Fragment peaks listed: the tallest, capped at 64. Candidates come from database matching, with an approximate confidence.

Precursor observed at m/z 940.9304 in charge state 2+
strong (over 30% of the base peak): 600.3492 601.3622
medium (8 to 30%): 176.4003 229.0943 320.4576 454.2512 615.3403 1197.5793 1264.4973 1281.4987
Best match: NNNLNDTHNEDPPMKK
Assignment confidence: 0.60
Fragment assignments: 229.0943 b2, 454.2512 int PPMK, 600.3492 y5, 1264.4973 b11-NH3, 1281.4987 b11

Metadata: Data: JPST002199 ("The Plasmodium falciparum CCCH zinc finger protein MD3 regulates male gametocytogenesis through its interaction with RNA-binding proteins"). Sample details: organism: Plasmodium falciparum. For digestion, trypsin was used. The fragments were produced by HCD.